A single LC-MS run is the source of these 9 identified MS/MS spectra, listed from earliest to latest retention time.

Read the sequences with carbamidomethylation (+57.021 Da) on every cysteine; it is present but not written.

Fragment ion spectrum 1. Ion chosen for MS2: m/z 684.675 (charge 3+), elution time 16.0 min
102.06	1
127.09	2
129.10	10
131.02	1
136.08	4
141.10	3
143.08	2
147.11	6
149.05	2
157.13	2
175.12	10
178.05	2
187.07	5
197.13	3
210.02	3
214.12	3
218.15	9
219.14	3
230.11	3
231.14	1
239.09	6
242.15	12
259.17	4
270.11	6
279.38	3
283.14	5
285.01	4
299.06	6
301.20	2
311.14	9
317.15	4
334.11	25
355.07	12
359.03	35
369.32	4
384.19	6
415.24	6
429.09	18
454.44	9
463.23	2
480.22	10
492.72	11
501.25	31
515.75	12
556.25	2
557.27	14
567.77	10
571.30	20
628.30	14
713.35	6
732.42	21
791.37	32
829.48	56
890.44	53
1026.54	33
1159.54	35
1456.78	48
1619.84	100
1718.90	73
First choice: DAM[Oxidation]VYARPTSDPAATSAIAK, probability 90%
Elemental formula: C87H142N24O31S
From protein: Uncharacterized protein (CHLRE_03g195200v5, A8IWN6)
What each peak is: {"y1 +K": 147.11, "y2 +A": 218.15, "y8": 732.42, "y9 +P": 829.48, "y9(2+)": 415.24, "y15": 1456.78, "y16 +Y": 1619.84, "y17 +V": 1718.90, "b2 +DA": 187.07, "b3 +M[Oxidation]": 334.11, "y1-18": 129.10, "b3-64": 270.11, "b11-64": 1159.54, "int. AA": 143.08, "immonium Y": 136.08}

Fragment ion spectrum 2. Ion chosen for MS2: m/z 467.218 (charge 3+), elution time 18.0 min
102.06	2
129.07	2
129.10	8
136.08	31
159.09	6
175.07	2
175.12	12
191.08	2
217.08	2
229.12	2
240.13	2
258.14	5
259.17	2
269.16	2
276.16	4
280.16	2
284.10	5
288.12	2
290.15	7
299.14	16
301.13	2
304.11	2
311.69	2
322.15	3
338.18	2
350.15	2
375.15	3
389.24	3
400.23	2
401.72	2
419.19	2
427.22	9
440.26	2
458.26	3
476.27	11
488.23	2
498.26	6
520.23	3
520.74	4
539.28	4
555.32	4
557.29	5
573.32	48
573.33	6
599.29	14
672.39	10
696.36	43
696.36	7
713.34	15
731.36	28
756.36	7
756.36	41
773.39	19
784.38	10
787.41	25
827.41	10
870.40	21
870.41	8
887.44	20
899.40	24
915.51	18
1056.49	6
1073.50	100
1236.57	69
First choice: YYWNPTREDR, probability 99%
Elemental formula: C63H86N18O19
What each peak is: {"y1 +R": 175.12, "y2 +D": 290.15, "y3 +E": 419.19, "y6 +PTR": 773.39, "y7 +N": 887.44, "y9 +YW": 1236.57, "y6-17": 756.36, "y7-17": 870.40, "y8-17": 1056.49, "a2": 299.14, "int. WN": 301.13, "int. YW-28": 322.15, "int. YW": 350.15, "immonium E": 102.06, "immonium Y": 136.08, "immonium W": 159.09}

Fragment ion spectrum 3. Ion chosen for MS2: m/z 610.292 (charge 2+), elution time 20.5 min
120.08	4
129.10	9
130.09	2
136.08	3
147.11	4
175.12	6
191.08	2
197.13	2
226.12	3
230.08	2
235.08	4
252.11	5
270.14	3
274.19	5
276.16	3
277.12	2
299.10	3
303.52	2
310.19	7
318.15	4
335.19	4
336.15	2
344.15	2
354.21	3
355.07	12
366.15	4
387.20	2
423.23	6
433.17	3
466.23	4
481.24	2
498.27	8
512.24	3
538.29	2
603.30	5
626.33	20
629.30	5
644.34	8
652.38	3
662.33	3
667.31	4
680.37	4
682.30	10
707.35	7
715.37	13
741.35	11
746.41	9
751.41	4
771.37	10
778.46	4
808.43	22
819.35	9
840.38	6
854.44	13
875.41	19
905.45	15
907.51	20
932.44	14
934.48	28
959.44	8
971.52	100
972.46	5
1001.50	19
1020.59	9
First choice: M[Oxidation]AFLDGAPPER, probability 99%
Elemental formula: C53H82N14O17S
From protein: Phytoene dehydrogenase (PDS, Q6J213)
What each peak is: {"y1 +R": 175.12, "y4 +PPE": 498.27, "y6 +GA": 626.33, "y7 +D": 741.35, "y8 +L": 854.44, "y9 +F": 1001.50, "b3 +M[Oxidation]AF": 366.15, "y4-17": 481.24, "a2": 191.08, "immonium F": 120.08}

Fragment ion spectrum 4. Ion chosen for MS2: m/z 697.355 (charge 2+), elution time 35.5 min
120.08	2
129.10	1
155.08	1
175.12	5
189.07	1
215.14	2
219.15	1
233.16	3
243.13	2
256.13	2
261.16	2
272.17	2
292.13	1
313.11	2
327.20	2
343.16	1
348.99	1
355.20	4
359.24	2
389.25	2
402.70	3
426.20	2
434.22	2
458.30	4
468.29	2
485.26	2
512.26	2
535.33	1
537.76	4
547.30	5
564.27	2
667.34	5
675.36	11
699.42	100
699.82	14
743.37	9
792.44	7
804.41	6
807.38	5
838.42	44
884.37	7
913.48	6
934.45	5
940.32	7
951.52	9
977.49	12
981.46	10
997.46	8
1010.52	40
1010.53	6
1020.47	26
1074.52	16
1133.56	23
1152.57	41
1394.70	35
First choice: FLLSEHYDTLR, probability 90%
Elemental formula: C64H96N16O19
What each peak is: {"y1 +R": 175.12, "y3 +TL": 389.25, "y5 +YD": 667.34, "y6 +H": 804.41, "y6(2+)": 402.70, "y8 +SE": 1020.47, "y9 +L": 1133.56, "b2 +FL": 261.16, "a2": 233.16, "immonium F": 120.08}

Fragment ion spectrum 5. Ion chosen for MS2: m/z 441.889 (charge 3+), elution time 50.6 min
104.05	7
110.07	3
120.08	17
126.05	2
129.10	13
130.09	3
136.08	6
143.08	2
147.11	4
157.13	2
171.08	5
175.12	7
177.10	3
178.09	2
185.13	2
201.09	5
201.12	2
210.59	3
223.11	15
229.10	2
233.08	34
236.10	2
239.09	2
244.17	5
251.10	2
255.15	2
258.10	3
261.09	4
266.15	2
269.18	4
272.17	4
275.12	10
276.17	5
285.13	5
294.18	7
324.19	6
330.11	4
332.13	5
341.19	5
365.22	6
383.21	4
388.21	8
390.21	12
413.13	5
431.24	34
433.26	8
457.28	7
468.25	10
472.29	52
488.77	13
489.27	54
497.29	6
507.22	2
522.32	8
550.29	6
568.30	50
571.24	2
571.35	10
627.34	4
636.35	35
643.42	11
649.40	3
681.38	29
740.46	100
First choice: [Gln->pyro-Glu]-QSMEALIHHFK, probability 99%
Elemental formula: C60H90N16O16S
From protein: NADH dehydrogenase subunit 7 (CHLRE_09g405850v5, Q6V9A8)
What each peak is: {"y1 +K": 147.11, "y2 +F": 294.18, "y3 +H": 431.24, "y4 +H": 568.30, "y5 +I": 681.38, "y5(2+)": 341.19, "y7(2+) +AL": 433.26, "b3 +[Gln->pyro-Glu]-QSM": 330.11, "y1-18": 129.10, "y1-17": 130.09, "y2-18": 276.17, "y4-18": 550.29, "y8-18(2+)": 488.77, "b9-17(2+)": 507.22, "a2": 171.08, "int. MEA": 332.13, "int. IHH": 388.21, "immonium M": 104.05, "immonium H": 110.07, "immonium F": 120.08}

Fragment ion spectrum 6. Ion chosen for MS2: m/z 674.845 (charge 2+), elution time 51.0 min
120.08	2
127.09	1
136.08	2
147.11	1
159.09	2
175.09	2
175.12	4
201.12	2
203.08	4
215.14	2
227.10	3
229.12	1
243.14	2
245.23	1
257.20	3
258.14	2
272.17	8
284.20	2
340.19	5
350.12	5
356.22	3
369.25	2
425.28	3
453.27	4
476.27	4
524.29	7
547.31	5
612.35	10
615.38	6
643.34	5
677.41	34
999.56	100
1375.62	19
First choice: AMM[Oxidation]PELLASIEK, probability 90%
Elemental formula: C58H101N13O19S2
What each peak is: {"y1 +K": 147.11, "y4 +SIE": 476.27, "y5 +A": 547.31, "y9": 999.56, "b2 +AM": 203.08, "b3 +M[Oxidation]": 350.12, "y2-18": 258.14, "a2": 175.09, "int. SI": 201.12, "int. EL-28": 215.14, "int. PE": 227.10, "int. EL": 243.14, "int. PEL": 340.19, "int. ELL": 356.22, "int. PELL": 453.27}

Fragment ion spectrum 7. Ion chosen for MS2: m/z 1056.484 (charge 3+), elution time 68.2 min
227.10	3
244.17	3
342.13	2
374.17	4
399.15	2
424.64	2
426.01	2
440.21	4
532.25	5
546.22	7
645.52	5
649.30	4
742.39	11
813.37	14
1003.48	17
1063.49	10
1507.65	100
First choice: GDPEFPVAPGTTYQSLPEDYTCPICGAPK, probability 90%
Elemental formula: C140H207N33O47S2
From protein: Uncharacterized protein (CHLRE_07g315150v5, A8I686)
What each peak is: {"y2 +PK": 244.17, "y5 +CGA": 532.25, "y7 +PI": 742.39, "y9 +TC": 1003.48, "y13": 1507.65, "b4": 399.15, "b5 +F": 546.22, "b8 +PVA": 813.37, "int. PE": 227.10, "int. DPE": 342.13, "int. PEF": 374.17}

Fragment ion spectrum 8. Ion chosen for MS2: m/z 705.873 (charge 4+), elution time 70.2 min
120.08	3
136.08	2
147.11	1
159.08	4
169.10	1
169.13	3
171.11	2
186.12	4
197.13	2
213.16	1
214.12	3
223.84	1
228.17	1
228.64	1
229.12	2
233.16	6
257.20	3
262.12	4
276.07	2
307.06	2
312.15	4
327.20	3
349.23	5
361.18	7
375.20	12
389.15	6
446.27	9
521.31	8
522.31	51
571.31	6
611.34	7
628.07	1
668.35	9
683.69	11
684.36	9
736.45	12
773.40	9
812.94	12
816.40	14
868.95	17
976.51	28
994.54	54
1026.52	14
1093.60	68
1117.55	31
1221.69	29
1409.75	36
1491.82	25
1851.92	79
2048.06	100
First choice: IFNVLGEPVDNMGNVKVEETLPIHR, probability 90%
Elemental formula: C125H202N34O38S
What each peak is: {"y4": 522.31, "y6 +TL": 736.45, "y8 +EE": 994.54, "y9 +V": 1093.60, "y10 +K": 1221.69, "y10(2+)": 611.34, "y13 +GNV": 1491.82, "y15(2+) +NM": 868.95, "y16 +D": 1851.92, "y18 +PV": 2048.06, "y20(2+) +GE": 1117.55, "b3 +IFN": 375.20, "y8-18": 976.51, "a2": 233.16, "int. PV-28": 169.13, "int. LG": 171.11, "int. NV-28": 186.12, "int. PV": 197.13, "int. VL": 213.16, "int. NV": 214.12, "int. VK": 228.17, "int. VE": 229.12, "int. FN": 262.12, "int. PVD": 312.15, "int. NVL": 327.20, "int. FNV": 361.18, "immonium F": 120.08}

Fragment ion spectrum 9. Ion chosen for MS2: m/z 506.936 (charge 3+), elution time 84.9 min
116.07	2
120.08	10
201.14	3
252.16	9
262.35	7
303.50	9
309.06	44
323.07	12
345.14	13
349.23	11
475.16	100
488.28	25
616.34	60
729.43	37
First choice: TDQVAQFLQAIER, probability 90%
Elemental formula: C66H107N19O22
From protein: AIG1-type G domain-containing protein (CHLRE_17g734300v5, A0A2K3CR90)
What each peak is: {"y4": 488.28, "y5 +Q": 616.34, "y6 +L": 729.43, "b3 +TDQ": 345.14, "immonium F": 120.08}

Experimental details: Source organism: Chlamydomonas reinhardtii. Sample conditions: material: cells, membrane-enriched pellet; treatment: UV-B; time: 16 h; medium: High Salt Medium. The digestion used trypsin. Data were collected on Q Exactive HF.